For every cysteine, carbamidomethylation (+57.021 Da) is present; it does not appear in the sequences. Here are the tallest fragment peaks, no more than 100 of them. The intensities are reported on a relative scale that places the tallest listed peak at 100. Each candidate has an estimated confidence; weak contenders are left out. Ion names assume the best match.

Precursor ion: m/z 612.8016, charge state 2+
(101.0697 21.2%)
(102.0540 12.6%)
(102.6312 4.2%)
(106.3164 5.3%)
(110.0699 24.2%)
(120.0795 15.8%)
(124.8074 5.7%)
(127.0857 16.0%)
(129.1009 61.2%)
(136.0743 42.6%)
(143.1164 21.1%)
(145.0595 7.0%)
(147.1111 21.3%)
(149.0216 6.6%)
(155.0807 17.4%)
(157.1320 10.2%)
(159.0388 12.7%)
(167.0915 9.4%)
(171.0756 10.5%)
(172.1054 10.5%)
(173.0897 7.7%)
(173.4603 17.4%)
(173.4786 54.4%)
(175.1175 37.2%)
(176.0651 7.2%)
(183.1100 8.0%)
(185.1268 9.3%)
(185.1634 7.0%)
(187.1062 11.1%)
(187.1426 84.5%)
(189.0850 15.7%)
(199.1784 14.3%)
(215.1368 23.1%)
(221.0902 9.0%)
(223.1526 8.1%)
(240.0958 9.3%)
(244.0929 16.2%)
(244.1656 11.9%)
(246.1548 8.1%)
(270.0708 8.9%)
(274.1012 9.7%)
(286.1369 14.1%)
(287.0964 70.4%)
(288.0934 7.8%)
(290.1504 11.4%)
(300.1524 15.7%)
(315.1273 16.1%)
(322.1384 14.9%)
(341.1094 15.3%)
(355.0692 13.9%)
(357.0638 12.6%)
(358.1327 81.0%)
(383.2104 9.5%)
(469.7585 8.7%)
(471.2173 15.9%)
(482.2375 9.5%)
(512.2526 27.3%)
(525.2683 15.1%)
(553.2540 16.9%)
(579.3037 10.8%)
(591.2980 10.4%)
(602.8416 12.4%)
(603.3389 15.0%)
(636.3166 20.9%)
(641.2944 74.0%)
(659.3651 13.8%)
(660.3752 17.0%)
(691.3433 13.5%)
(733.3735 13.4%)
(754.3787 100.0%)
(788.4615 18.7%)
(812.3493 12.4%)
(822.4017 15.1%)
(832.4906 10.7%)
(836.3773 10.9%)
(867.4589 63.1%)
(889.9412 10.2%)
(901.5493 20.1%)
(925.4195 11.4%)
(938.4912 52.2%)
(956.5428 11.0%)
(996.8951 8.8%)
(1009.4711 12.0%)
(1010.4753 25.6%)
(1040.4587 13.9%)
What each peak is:
m/z 175.12: y1+
m/z 246.15: y2+
m/z 383.21: y3+
m/z 512.25: y4+
m/z 641.29: y5+
m/z 754.38: y6+
m/z 867.46: y7+
m/z 938.49: y8+
m/z 469.76: y8++
m/z 159.04: b1+
m/z 287.10: b2+
m/z 358.13: b3+
m/z 471.22: b4+
m/z 525.27: y9-NH3++
m/z 270.07: b2-NH3+
m/z 341.11: b3-NH3+
m/z 101.07: imm Q
m/z 102.05: imm E
m/z 110.07: imm H
Assignment: [Carbamyl]-DQALIEEHAR
Certainty: probable
Modified residues: carbamylation on the N-terminus
Molecular formula: C50H81N17O19
Calculated mass: 1223.5895 Da
Precursor error: -0.7 ppm
Bond coverage: 9 of 9
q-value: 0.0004
From protein: Alpha-actinin-1 (H4Q32_009431, A0ABQ8M520)
Residues: 675-684
Organism: Labeo rohita
Observed mass: 1223.589 Da
Order not shown by the fragments: none

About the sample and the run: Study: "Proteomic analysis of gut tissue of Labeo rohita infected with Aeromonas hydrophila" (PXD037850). Organism(s): Labeo rohita. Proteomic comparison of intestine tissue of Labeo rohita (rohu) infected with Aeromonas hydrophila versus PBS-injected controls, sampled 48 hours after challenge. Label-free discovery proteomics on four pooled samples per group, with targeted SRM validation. Sample details: material: intestine tissue; treatment: vehicle (PBS injection); time: 48 hours post infection. The sample was digested using trypsin. Acquisition details: instrument Orbitrap Fusion, fragmentation HCD.